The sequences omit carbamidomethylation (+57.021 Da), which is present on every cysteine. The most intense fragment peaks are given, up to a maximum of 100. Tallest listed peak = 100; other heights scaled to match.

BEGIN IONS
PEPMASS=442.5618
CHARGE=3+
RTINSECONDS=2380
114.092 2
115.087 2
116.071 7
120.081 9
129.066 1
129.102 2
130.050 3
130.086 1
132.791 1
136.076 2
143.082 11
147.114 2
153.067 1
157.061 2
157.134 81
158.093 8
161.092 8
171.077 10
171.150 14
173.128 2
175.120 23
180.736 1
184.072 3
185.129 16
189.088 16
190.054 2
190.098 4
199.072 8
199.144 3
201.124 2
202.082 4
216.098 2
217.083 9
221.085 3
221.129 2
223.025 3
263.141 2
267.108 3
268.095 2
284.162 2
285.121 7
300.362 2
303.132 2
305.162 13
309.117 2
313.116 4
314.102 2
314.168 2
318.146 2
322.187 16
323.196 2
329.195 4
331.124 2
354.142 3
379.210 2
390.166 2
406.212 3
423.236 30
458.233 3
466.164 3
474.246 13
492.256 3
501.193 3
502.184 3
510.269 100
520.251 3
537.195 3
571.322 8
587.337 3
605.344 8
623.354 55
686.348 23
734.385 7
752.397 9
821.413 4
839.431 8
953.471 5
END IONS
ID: AISTNSELSTFR
Reliability: 0.99
Molecular formula: C56H92N16O21
Theoretical neutral mass: 1324.6623 Da
Precursor error: +1.0 ppm
Bond coverage: 9 of 11
From protein: Collectin-12 (COLEC12, Q5KU26)
Location: 101-112
Taxon: Homo sapiens
Precursor neutral mass: 1324.664 Da
Residues whose order the peaks leave open: A1-I2, S3-T4
Peak annotations:
* 120.081 = imm F
* 157.134 = a2
* 158.093 = y1-NH3
* 161.092 = int. ST-CO
* 171.077 = int. ST-H2O
* 173.128 = int. IS-CO
* 175.120 = y1
* 184.072 = int. NS-H2O
* 185.129 = b2
* 189.088 = int. ST
* 199.072 = int. SE-H2O
* 201.124 = int. IS
* 202.082 = int. NS
* 216.098 = int. TN
* 217.083 = int. SE
* 285.121 = int. STN-H2O
* 303.132 = int. STN
* 305.162 = y2-NH3
* 313.116 = int. NSE-H2O
* 322.187 = y2
* 331.124 = int. NSE
* 390.166 = int. STNS
* 406.212 = y3-NH3
* 423.236 = y3
* 492.256 = y4-H2O
* 510.269 = y4
* 605.344 = y5-H2O
* 623.354 = y5
* 734.385 = y6-H2O
* 752.397 = y6
* 821.413 = y7-H2O
* 839.431 = y7
* 953.471 = y8

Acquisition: Source organism: Homo sapiens. The digest was prepared with trypsin. Acquired with HCD fragmentation.